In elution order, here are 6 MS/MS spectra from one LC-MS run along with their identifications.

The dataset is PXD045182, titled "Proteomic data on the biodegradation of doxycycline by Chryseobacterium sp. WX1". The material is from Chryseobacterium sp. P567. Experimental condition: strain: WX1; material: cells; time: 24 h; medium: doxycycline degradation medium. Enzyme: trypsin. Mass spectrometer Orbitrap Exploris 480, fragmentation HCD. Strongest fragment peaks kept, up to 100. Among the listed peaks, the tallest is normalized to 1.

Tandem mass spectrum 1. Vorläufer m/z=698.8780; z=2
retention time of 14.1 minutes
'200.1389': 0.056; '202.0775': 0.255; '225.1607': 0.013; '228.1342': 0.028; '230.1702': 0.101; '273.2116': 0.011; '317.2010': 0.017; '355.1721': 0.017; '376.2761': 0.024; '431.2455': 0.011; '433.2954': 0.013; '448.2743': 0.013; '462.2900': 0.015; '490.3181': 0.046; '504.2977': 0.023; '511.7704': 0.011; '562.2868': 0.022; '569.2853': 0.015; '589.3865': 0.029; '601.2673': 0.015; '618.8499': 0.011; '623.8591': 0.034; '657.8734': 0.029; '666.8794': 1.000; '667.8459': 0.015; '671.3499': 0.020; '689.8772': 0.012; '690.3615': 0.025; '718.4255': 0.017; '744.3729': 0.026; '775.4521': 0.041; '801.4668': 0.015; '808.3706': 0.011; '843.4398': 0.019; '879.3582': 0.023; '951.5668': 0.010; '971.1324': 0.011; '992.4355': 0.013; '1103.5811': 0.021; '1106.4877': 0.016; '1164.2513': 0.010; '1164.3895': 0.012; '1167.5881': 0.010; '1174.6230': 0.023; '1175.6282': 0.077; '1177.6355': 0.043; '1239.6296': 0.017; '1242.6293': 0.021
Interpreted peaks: tag ion at 230.1702; b1 at 317.2010; y1 at 376.2761; b3 at 431.2455; y2 at 433.2954; y3 at 490.3181; y4 at 589.3865; parent-64^2+ at 666.8794; parent-18^2+ at 689.8772; parent-17^2+ at 690.3615; y5 at 718.4255; b6-64 at 744.3729; y6-64 at 801.4668; b6 at 808.3706; b7-64 at 843.4398
Rank 1: (+229.16)-SGGTM(+15.99)EVGGK(+229.16)
Match confidence: probable, 90%
Next best: none found
Precursor error: -1.4 ppm
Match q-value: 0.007

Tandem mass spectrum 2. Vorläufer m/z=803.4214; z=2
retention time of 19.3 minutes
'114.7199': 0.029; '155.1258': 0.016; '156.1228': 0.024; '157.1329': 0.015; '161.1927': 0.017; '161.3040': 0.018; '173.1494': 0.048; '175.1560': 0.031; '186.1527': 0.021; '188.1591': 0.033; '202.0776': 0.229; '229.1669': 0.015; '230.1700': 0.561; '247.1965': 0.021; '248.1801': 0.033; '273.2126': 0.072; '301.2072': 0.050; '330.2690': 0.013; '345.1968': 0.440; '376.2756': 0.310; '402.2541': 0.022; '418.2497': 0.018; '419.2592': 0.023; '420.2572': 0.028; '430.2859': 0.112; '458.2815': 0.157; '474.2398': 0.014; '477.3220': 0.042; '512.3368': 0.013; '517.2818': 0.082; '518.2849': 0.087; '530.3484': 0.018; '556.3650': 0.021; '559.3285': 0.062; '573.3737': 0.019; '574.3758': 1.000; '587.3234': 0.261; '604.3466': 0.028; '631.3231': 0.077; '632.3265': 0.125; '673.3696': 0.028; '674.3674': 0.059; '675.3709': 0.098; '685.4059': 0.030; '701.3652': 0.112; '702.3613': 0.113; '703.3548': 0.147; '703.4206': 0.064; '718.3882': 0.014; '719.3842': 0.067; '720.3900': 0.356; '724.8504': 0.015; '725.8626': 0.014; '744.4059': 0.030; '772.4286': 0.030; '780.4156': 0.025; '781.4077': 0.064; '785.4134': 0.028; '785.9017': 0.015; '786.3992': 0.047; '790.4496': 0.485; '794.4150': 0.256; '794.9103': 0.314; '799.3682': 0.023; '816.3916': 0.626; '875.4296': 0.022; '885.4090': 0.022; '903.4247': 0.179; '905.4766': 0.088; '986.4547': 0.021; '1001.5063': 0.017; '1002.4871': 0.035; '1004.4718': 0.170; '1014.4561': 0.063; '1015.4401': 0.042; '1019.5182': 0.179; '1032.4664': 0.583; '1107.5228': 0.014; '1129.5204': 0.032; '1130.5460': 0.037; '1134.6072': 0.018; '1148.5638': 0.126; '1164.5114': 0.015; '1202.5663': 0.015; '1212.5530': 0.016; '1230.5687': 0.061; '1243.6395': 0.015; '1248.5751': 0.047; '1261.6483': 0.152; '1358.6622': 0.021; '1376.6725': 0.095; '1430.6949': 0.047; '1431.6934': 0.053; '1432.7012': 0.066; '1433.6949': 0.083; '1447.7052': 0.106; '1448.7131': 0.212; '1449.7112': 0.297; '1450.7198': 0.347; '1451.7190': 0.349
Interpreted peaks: tag ion at 230.1700; b1 at 345.1968; y1 at 376.2756; a2 at 430.2859; b2 at 458.2815; y2 at 477.3220; y3-18 at 556.3650; a3 at 559.3285; y3 at 574.3758; b3 at 587.3234; y9^2+ at 631.3231; a4 at 673.3696; y4-18 at 685.4059; b4 at 701.3652; y4 at 703.4206; y5 at 790.4496; parent-18^2+ at 794.4150; parent-17^2+ at 794.9103; b5-17 at 799.3682; b5 at 816.3916; a6 at 875.4296; b6-18 at 885.4090; b6 at 903.4247; y6 at 905.4766; y7-18 at 1001.5063; y7-17 at 1002.4871; a7 at 1004.4718; b7-18 at 1014.4561; b7-17 at 1015.4401; y7 at 1019.5182; b7 at 1032.4664; b8 at 1129.5204; y8-18 at 1130.5460; y8 at 1148.5638; a9 at 1202.5663; b9-18 at 1212.5530; b9 at 1230.5687; y9-18 at 1243.6395; y9 at 1261.6483
Rank 1: (+229.16)-DLENDSEPTK(+229.16)
Match confidence: secure, 99%
Next best: none found
Precursor error: -1.0 ppm
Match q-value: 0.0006

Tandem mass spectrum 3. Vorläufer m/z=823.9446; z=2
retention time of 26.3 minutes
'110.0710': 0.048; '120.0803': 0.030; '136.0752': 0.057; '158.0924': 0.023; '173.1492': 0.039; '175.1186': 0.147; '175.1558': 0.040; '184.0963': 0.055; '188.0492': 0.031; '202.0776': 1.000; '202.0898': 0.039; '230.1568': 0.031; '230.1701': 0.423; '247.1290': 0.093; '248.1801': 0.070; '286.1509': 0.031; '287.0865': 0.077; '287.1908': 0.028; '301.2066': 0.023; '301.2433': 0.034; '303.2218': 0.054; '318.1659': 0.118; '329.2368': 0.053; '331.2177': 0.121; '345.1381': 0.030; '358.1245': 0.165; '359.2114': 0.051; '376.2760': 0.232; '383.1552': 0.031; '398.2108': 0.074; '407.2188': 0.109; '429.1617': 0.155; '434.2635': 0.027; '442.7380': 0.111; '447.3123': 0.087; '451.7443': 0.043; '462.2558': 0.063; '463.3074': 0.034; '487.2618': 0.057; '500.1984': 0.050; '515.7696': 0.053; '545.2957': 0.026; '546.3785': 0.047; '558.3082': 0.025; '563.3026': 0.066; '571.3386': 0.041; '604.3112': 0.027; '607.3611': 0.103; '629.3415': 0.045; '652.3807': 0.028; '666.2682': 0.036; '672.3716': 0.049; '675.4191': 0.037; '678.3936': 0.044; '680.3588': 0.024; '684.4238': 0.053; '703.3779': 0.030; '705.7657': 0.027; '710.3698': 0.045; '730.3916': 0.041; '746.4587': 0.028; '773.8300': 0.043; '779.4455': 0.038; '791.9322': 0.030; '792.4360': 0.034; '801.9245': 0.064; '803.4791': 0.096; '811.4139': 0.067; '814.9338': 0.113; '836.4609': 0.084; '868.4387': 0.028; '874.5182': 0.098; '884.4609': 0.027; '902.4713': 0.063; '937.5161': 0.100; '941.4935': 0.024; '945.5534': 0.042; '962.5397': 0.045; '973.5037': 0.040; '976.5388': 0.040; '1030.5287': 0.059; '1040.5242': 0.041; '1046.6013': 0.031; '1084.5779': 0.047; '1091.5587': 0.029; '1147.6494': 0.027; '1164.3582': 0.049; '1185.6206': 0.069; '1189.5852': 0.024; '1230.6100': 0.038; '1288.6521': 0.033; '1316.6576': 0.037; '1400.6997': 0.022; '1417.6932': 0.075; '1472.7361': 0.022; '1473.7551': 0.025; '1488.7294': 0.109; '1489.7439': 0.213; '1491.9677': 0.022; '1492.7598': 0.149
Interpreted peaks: immonium F at 120.0803; tag ion at 230.1701; a1 at 303.2218; b1 at 331.2177; y1 at 376.2760; a2 at 434.2635; b2 at 462.2558; y2 at 463.3074; b3-18 at 545.2957; b3 at 563.3026; y4 at 607.3611; y5 at 678.3936; b4 at 710.3698; y6 at 779.4455; b5 at 811.4139; parent-18^2+ at 814.9338; y7 at 836.4609; b6 at 868.4387; y8 at 937.5161; b8 at 1040.5242; y9 at 1084.5779; y10 at 1185.6206; y11 at 1316.6576
Rank 1: (+229.16)-TMTFTGTAGSSK(+229.16)
Match confidence: secure, 99%
Next best: none found
Precursor error: -0.3 ppm
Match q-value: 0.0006

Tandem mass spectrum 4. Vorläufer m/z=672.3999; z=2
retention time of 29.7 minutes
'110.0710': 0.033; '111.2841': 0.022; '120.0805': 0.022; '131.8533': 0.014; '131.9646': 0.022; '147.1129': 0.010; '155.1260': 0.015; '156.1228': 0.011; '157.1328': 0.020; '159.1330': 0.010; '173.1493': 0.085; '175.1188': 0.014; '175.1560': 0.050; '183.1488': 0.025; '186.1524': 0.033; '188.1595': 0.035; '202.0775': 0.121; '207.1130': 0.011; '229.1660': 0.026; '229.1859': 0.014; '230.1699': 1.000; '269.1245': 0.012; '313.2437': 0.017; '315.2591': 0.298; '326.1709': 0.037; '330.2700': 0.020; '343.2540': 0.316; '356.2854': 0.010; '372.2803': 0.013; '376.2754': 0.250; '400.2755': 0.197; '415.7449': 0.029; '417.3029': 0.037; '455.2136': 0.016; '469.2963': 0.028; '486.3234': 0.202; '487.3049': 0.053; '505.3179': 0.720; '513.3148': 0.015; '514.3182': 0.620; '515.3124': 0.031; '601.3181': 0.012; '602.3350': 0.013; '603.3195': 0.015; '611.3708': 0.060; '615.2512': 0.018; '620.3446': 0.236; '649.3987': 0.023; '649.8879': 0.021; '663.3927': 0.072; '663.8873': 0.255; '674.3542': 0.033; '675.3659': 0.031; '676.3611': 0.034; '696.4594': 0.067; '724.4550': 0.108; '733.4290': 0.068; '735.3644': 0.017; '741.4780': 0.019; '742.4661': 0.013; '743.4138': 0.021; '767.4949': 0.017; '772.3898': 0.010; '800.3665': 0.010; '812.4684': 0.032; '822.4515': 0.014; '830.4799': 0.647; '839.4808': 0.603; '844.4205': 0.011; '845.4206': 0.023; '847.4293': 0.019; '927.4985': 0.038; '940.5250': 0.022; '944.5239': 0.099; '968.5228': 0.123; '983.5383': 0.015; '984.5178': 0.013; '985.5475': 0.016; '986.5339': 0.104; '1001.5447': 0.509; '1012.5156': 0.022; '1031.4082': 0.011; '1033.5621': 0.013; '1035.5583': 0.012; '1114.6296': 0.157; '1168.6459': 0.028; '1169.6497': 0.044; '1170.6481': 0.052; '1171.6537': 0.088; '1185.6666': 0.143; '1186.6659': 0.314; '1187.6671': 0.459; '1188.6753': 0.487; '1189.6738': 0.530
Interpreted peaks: tag ion at 230.1699; int(GNP) at 269.1245; a1 at 315.2591; int(PLD) at 326.1709; b1 at 343.2540; a2 at 372.2803; y1 at 376.2754; b2 at 400.2755; y5^2+ at 415.7449; int(PLDE) at 455.2136; a3 at 486.3234; y2-18 at 487.3049; y2 at 505.3179; b3 at 514.3182; y3-18 at 602.3350; y3-17 at 603.3195; b4 at 611.3708; y3 at 620.3446; parent-18^2+ at 663.3927; parent-17^2+ at 663.8873; a5 at 696.4594; b5 at 724.4550; y4 at 733.4290; y5-18 at 812.4684; b6-17 at 822.4515; y5 at 830.4799; b6 at 839.4808; y6-17 at 927.4985; a7 at 940.5250; y6 at 944.5239; b7 at 968.5228; y7-18 at 983.5383; y7-17 at 984.5178; y7 at 1001.5447
Rank 1: (+229.16)-IGNPLDEK(+229.16)
Match confidence: secure, 99%
Next best: none found
Precursor error: -0.7 ppm
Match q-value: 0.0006

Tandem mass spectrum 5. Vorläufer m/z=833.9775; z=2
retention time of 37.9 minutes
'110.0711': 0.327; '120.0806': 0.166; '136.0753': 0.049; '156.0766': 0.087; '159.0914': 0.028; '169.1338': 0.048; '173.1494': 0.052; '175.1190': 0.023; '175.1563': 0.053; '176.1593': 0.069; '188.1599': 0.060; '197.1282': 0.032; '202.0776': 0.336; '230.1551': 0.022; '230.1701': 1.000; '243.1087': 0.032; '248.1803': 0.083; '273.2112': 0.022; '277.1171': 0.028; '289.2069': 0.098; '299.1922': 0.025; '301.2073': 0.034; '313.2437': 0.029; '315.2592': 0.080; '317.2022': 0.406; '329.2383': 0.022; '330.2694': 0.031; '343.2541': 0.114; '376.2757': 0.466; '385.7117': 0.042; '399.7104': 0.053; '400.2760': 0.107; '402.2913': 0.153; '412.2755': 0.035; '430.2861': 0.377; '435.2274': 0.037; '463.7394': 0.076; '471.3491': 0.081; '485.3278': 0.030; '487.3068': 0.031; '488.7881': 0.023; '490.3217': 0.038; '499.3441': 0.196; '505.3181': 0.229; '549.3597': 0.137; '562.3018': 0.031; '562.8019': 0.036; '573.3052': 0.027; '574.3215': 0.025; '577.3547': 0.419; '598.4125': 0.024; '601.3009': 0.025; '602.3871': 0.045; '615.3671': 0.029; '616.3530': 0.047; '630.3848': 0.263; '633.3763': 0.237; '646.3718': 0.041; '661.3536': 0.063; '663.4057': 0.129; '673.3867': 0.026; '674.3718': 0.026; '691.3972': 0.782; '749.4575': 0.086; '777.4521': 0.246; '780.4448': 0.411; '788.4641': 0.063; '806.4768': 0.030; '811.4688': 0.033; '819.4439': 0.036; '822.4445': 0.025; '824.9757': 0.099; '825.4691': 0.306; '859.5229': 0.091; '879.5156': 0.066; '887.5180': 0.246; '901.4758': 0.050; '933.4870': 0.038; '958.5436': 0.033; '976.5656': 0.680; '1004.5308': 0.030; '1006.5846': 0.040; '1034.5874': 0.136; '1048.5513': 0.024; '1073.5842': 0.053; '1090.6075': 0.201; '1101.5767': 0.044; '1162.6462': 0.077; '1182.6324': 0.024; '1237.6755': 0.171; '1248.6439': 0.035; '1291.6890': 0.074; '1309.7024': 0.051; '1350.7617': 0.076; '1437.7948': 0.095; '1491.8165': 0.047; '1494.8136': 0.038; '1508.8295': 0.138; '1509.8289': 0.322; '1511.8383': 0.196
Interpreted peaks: immonium F at 120.0806; int(PV-28) at 169.1338; int(PV) at 197.1282; tag ion at 230.1701; a1 at 289.2069; b1 at 317.2022; y1 at 376.2757; a2 at 402.2913; b2-18 at 412.2755; b2 at 430.2861; y2-18 at 487.3068; y6^2+ at 488.7881; y2 at 505.3181; a3 at 549.3597; b3 at 577.3547; int(PVFQE) at 601.3009; y3-18 at 615.3671; y3-17 at 616.3530; y3 at 633.3763; a4 at 663.4057; b4-18 at 673.3867; b4-17 at 674.3718; b4 at 691.3972; y4 at 780.4448; parent-18^2+ at 824.9757; parent-17^2+ at 825.4691; a6 at 859.5229; y5 at 879.5156; b6 at 887.5180; y6 at 976.5656; b7 at 1034.5874; y7-17 at 1073.5842; y7 at 1090.6075; b8 at 1162.6462; y8 at 1237.6755; b9 at 1291.6890; y9 at 1350.7617
Rank 1: (+229.16)-SLFNPVFQEK(+229.16)
Match confidence: probable, 90%
Next best: none found
Precursor error: -5.5 ppm
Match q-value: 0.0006

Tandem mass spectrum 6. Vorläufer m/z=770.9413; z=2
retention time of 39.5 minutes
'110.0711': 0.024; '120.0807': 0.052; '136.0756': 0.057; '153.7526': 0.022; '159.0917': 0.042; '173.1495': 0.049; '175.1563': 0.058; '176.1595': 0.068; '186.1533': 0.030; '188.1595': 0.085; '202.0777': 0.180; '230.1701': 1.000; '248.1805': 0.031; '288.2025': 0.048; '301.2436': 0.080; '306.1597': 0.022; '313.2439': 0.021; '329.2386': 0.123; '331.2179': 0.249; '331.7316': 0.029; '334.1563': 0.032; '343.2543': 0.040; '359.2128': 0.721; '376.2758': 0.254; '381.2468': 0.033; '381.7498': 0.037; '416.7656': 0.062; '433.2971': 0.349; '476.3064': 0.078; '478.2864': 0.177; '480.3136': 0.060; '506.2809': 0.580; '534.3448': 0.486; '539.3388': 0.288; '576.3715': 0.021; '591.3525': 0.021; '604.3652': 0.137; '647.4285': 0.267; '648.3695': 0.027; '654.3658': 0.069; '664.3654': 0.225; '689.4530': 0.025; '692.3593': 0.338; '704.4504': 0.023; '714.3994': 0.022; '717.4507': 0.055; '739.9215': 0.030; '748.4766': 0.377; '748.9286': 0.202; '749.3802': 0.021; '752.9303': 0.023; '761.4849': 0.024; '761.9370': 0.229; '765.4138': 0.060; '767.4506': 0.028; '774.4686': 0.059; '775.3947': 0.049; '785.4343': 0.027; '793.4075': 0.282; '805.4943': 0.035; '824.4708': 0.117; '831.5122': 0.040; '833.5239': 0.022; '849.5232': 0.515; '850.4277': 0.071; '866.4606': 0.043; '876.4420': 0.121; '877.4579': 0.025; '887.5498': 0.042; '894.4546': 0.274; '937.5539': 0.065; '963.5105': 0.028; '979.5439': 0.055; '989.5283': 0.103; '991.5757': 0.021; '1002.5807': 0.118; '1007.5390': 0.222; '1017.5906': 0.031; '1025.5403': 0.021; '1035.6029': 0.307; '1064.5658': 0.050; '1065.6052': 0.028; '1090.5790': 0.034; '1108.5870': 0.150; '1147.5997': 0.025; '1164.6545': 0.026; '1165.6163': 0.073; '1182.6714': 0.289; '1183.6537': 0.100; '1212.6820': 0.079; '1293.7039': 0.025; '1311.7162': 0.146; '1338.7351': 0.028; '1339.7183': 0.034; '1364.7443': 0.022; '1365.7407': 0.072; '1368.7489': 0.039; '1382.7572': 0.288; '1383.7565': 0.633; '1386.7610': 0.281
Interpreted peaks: immonium F at 120.0807; immonium W at 159.0917; tag ion at 230.1701; int(FW-28) at 306.1597; a1 at 331.2179; int(FW) at 334.1563; b1 at 359.2128; y1 at 376.2758; y2 at 433.2971; a2 at 478.2864; b2 at 506.2809; y3 at 534.3448; y4 at 647.4285; a3 at 664.3654; b3 at 692.3593; y5 at 748.4766; parent-18^2+ at 761.9370; a4 at 765.4138; b4-18 at 775.3947; b4 at 793.4075; y6-18 at 831.5122; y6 at 849.5232; a5 at 866.4606; b5-18 at 876.4420; b5 at 894.4546; a6 at 979.5439; b6-18 at 989.5283; b6 at 1007.5390; y7-18 at 1017.5906; y7 at 1035.6029; b7-18 at 1090.5790; b7 at 1108.5870; b8-18 at 1147.5997; y8-18 at 1164.6545; b8 at 1165.6163; y8 at 1182.6714
Rank 1: (+229.16)-EFWTTLTGK(+229.16)
Match confidence: secure, 99%
Next best: none found
Precursor error: -1.4 ppm
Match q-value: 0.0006